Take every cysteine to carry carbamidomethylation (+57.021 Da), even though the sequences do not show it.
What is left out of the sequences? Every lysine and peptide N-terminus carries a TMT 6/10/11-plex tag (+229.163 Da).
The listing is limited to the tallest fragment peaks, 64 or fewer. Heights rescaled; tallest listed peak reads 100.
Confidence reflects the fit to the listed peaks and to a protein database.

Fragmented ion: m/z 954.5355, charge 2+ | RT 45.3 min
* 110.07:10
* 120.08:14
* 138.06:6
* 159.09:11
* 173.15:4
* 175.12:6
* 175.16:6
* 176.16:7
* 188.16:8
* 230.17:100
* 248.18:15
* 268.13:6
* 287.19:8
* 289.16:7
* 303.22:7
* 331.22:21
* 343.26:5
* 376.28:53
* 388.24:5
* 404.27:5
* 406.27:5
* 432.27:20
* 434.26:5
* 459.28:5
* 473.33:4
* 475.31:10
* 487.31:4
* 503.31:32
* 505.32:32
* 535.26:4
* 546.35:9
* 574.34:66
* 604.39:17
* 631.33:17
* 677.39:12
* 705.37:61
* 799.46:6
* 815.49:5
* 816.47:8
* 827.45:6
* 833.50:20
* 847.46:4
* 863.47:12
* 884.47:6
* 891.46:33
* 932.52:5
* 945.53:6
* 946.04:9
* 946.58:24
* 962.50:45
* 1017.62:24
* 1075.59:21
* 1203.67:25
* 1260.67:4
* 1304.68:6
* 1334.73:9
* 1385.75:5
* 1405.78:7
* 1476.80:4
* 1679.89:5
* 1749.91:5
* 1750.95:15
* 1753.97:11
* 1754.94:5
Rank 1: TTAAMWALQTVEK (probable, 90%)
Theoretical neutral mass: 1907.0592 Da
Precursor error: -1.4 ppm
Explained intensity: 74%
Cleavages seen: 11 of 12
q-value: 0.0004
Protein match: Transmembrane protein 205 (TMEM205, Q6UW68)
Species: Homo sapiens
Measured neutral mass: 1907.056 Da
Peak labels:
* 110.07:10 none
* 120.08:14 none
* 138.06:6 none
* 159.09:11 immonium W
* 173.15:4 none
* 175.12:6 none
* 175.16:6 none
* 176.16:7 none
* 188.16:8 none
* 230.17:100 intact tag
* 248.18:15 none
* 268.13:6 none
* 287.19:8 none
* 289.16:7 none
* 303.22:7 a1
* 331.22:21 b1
* 343.26:5 none
* 376.28:53 y1
* 388.24:5 none
* 404.27:5 a2
* 406.27:5 none
* 432.27:20 b2
* 434.26:5 none
* 459.28:5 none
* 473.33:4 none
* 475.31:10 a3
* 487.31:4 y2-H2O
* 503.31:32 b3
* 505.32:32 y2
* 535.26:4 none
* 546.35:9 a4
* 574.34:66 b4
* 604.39:17 y3
* 631.33:17 none
* 677.39:12 a5
* 705.37:61 b5
* 799.46:6 none
* 815.49:5 y5-H2O
* 816.47:8 y5-NH3
* 827.45:6 none
* 833.50:20 y5
* 847.46:4 none
* 863.47:12 a6
* 884.47:6 none
* 891.46:33 b6
* 932.52:5 none
* 945.53:6 precursor-H2O^2
* 946.04:9 precursor-NH3^2
* 946.58:24 y6
* 962.50:45 b7
* 1017.62:24 y7
* 1075.59:21 b8
* 1203.67:25 none
* 1260.67:4 none
* 1304.68:6 b10
* 1334.73:9 y9
* 1385.75:5 b11-H2O
* 1405.78:7 y10
* 1476.80:4 y11
* 1679.89:5 none
* 1749.91:5 none
* 1750.95:15 none
* 1753.97:11 none
* 1754.94:5 none

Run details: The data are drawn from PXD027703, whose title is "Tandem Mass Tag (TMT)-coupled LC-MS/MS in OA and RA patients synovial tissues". Sample species: Homo sapiens. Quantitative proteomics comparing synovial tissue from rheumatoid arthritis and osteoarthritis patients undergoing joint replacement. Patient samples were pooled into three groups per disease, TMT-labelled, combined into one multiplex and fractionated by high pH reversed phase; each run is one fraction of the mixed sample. Sample conditions: run type: fraction series; material: synovial tissue; mixed groups: rheumatoid arthritis pools and osteoarthritis pools; extract: high pH reversed-phase peptide fraction. Proteins were subjected to digestion with trypsin. The mass spectrometer used was Q Exactive, with HCD as the fragmentation method.